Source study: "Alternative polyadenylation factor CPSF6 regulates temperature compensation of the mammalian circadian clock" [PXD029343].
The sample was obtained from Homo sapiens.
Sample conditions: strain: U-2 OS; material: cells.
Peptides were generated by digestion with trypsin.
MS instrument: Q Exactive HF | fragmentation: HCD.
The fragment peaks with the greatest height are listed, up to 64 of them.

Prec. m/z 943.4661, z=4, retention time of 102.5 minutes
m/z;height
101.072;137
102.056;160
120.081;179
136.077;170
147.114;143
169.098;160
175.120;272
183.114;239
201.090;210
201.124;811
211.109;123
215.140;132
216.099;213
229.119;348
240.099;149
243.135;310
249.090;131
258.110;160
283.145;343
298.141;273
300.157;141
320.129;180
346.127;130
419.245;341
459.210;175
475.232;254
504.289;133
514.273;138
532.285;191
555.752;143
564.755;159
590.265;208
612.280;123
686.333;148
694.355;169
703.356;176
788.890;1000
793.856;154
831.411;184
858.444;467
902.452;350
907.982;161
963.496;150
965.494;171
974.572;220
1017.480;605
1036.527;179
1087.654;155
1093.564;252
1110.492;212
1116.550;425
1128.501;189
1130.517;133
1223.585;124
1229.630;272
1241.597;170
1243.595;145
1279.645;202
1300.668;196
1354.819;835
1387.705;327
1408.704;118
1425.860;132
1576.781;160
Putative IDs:
1. EVAETSM(+15.99)HNLLETDIEQVSQLSALVDAQLDYHR	99%
Elemental formula: C160H256N44O59S; Calculated mass: 3769.8105 Da; Mass error: +6.6 ppm; Share of listed intensity explained: 58%; Bonds covered: 18 of 32; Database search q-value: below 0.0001; Protein: Endophilin-A2 (SH3GL1, Q99961); Measured neutral mass: 3769.835 Da; Order not fixed by the main ion series: E1-V2, E4-L10, E12-D14, E16-Q17, S19-L21, D30-H32
Peak identities:
ion	m/z
Q immonium	101.072
a1	102.056
Y immonium	136.077
y1	175.120
int. AE	201.090
a2	201.124
b2-H2O	211.109
int. LE-CO	215.140
int. SQ	216.099
b2	229.119
int. EQ-H2O	240.099
int. LE	243.135
int. EQ	258.110
b3	300.157
int. ETD	346.127
int. LETD	459.210
b10-H2O^2	555.752
b10^2	564.755
y4	590.265
y5-NH3	686.333
y12^2	694.355
y5	703.356
b14^2	793.856
y6	831.411
y15^2	858.444
y7	902.452
y16^2	907.982
y17-NH3^2	963.496
y8	1017.480
y18^2	1036.527
b10-H2O	1110.492
y9	1116.550
b10	1128.501
b11-H2O	1223.585
y10	1229.630
b11	1241.597
y11	1300.668
y12	1387.705